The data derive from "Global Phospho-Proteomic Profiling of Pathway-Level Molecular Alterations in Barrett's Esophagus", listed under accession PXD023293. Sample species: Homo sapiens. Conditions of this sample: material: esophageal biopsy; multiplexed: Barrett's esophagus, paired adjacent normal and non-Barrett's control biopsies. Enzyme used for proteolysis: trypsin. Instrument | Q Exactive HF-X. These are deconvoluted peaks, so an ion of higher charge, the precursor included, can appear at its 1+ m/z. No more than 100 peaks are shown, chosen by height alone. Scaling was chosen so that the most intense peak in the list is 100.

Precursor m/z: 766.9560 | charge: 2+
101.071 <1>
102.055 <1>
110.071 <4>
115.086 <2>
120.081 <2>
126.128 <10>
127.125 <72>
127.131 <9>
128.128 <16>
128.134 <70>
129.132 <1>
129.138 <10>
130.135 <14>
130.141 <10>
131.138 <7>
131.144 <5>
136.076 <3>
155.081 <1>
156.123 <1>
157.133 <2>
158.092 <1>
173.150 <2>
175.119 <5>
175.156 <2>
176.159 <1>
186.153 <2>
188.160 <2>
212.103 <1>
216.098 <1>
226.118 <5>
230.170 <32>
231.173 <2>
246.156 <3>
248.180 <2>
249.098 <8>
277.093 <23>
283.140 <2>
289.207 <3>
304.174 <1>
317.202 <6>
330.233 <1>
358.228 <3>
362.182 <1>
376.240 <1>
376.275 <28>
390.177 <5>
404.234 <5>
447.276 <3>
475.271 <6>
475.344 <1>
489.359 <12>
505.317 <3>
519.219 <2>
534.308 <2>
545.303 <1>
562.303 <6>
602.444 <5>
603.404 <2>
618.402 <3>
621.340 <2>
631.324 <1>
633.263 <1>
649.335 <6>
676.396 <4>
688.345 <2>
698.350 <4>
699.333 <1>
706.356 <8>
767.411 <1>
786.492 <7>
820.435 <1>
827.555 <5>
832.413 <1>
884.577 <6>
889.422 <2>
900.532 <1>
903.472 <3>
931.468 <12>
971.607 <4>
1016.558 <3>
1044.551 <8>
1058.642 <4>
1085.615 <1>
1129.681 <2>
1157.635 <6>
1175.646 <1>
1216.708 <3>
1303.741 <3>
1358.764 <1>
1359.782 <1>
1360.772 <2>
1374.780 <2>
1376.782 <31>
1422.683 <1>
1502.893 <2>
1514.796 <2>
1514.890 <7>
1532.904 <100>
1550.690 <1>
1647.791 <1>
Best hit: (tmt)-SSASSGPQILK(tmt), high
Mods: a TMT 6/10/11-plex tag on the N-terminus and a TMT 6/10/11-plex tag on K11
Formula: C61[13C]8H119N15[15N]2O21
Theoretical neutral mass: 1531.8976 Da
Precursor error: -0.1 ppm
Intensity explained: 75%
Cleavages seen: 9 of 10
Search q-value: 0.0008
Species: Homo sapiens
Stretches of unproven order: P7-Q8
Interpreted peaks:
| m/z | ion |
|---|---|
| 101.07 | Q immonium |
| 126.13 | reporter |
| 127.13 | reporter |
| 127.13 | reporter |
| 128.13 | reporter |
| 128.13 | reporter |
| 129.13 | reporter |
| 129.14 | reporter |
| 130.14 | reporter |
| 130.14 | reporter |
| 131.14 | reporter |
| 131.14 | reporter |
| 230.17 | cleaved tag |
| 231.17 | cleaved tag iso1 |
| 283.14 | int. GPQ |
| 289.21 | a_1 |
| 317.20 | b_1 |
| 376.24 | a_2 |
| 376.28 | y_1 |
| 404.23 | b_2 |
| 447.28 | a_3 |
| 475.27 | b_3 |
| 489.36 | y_2 |
| 534.31 | a_4 |
| 562.30 | b_4 |
| 602.44 | y_3 |
| 621.34 | a_5 |
| 631.32 | b_5-18 |
| 649.34 | b_5 |
| 688.35 | b_6-18 |
| 706.36 | b_6 |
| 827.56 | y_5 |
| 884.58 | y_6 |
| 903.47 | a_8 |
| 931.47 | b_8 |
| 971.61 | y_7 |
| 1016.56 | a_9 |
| 1044.55 | b_9 |
| 1058.64 | y_8 |
| 1129.68 | y_9 |
| 1157.64 | b_10 |
| 1216.71 | y_10 |
| 1532.90 | prec |